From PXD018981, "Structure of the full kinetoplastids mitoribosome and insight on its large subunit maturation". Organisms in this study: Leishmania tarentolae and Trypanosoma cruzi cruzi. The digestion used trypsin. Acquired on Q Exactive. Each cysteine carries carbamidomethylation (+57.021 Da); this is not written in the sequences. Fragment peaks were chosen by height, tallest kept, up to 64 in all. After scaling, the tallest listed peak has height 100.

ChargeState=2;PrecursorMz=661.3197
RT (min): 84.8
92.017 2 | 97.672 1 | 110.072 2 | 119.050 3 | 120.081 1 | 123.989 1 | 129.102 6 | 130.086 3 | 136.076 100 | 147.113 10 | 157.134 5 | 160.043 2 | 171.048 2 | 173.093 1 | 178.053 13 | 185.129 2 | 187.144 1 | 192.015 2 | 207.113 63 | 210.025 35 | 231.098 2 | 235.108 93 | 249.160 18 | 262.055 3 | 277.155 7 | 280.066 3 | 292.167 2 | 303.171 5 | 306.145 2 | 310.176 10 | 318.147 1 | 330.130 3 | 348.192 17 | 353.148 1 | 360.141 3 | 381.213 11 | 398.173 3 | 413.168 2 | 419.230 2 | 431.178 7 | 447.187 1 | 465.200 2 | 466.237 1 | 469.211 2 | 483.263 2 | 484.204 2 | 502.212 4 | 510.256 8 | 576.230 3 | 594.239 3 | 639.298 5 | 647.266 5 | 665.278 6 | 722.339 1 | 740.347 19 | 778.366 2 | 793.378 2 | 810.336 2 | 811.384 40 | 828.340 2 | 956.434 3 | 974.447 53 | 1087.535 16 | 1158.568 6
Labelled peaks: y1 +K 147.113, y2 +Y 310.176, y3 +A 381.213, y4 +E 510.256, y5 +E 639.298, y6 +T 740.347, y7 +A 811.384, y8 +Y 974.447, y9 +I 1087.535, y10 +A 1158.568, b2 +YA 235.108, b3 +I 348.192, y1-H2O 129.102, y1-NH3 130.086, y2-H2O 292.167, y6-H2O 722.339, y7-H2O 793.378, y8-H2O 956.434, a2 207.113, AI-CO internal 157.134, AT internal 173.093, AI internal 185.129, TE internal 231.098, IY-CO internal 249.160, IY internal 277.155, EEA internal 330.130, TEE internal 360.141, AIYA internal 419.230, ATEE internal 431.178, YATE internal 465.200, immonium Y 136.076
Plausible peptides: {"YAIYATEEAYK": "secure"}
Modifications: none
Calculated mass: 1320.6238 Da
Intensity explained: 81%
Taxon: Leishmania tarentolae
Measured neutral mass: 1320.625 Da
Order not fixed by the main ion series: none